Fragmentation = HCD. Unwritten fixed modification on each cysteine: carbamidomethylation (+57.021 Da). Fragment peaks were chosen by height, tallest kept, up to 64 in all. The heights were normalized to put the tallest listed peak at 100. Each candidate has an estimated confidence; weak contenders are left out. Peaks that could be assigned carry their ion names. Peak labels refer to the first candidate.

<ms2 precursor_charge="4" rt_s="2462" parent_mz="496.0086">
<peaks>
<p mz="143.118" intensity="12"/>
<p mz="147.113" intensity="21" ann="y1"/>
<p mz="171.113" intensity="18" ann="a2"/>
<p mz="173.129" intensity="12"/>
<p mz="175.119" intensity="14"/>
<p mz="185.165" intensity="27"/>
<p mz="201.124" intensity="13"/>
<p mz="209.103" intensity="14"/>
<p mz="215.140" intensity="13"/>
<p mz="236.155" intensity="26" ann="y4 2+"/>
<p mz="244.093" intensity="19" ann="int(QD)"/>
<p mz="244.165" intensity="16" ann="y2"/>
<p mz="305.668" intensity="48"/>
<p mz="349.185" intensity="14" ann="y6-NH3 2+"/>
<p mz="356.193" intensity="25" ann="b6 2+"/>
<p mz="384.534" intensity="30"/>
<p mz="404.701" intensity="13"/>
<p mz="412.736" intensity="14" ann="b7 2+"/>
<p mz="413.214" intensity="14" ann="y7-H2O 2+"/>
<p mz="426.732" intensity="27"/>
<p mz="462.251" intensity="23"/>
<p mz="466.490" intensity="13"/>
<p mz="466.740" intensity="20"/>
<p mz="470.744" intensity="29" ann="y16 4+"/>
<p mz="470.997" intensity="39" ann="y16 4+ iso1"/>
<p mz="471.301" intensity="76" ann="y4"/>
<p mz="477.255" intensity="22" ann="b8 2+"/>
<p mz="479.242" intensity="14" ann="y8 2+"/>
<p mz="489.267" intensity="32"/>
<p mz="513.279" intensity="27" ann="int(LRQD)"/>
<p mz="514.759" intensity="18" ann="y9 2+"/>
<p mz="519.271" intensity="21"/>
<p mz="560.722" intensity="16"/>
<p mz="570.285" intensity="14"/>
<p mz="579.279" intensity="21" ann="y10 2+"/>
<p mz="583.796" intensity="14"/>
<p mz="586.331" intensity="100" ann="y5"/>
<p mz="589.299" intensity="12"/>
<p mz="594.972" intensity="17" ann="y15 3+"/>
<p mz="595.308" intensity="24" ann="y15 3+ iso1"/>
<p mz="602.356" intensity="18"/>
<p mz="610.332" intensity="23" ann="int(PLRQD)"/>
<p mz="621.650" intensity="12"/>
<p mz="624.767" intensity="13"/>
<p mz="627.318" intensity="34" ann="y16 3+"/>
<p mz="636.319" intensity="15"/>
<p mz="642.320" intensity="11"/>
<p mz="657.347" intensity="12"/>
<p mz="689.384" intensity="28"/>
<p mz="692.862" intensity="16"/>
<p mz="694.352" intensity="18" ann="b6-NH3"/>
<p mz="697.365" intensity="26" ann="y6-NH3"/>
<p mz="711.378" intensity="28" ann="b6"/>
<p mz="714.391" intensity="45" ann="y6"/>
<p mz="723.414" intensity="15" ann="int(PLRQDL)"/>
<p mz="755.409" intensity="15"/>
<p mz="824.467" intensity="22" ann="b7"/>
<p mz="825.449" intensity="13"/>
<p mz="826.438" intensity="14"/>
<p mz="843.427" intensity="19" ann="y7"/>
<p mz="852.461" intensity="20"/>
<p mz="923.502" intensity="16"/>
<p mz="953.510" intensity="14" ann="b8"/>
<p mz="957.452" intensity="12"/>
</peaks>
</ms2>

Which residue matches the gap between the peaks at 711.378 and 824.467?
The difference is 113.089, which corresponds to leucine or isoleucine (L/I), residue mass 113.084.

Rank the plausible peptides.
1) TPLRQDLEANEQDARPK [confident]